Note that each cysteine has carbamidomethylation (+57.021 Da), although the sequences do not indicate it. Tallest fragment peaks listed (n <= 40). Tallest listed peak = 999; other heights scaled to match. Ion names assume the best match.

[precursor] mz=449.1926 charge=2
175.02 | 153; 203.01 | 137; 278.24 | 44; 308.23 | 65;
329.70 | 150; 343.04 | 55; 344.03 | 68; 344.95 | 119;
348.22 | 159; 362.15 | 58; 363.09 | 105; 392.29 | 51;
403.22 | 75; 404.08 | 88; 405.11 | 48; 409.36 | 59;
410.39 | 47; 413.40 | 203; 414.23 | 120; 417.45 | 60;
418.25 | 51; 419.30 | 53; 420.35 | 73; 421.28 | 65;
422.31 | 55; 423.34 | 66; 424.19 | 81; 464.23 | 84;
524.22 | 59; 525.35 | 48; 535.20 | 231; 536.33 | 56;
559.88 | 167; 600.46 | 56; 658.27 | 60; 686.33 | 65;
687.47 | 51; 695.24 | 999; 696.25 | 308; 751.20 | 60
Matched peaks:
m/z 278.24: y_2
m/z 464.23: y_3
m/z 535.20: y_4
m/z 695.24: y_5
m/z 348.22: y_5²⁺
m/z 203.01: b_2
m/z 363.09: b_3
m/z 751.20: b_6
m/z 344.95: b_3-H2O
m/z 175.02: a_2
m/z 536.33: y_4+i
m/z 696.25: y_5+i
Candidate: AMCAWMK
ID confidence: 99%
Monoisotopic mass: 896.3707 Da | Share of listed intensity explained: 54% | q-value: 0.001

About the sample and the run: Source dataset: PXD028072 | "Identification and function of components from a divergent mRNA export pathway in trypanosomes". This one is from Trypanosoma cruzi Dm28c. Conditions of this sample: strain: Dm28c; genotype: wild type. Protease used: trypsin. Mass spectrometer: LTQ Orbitrap XL ETD. Fragment m/z values are accurate only to about 0.5.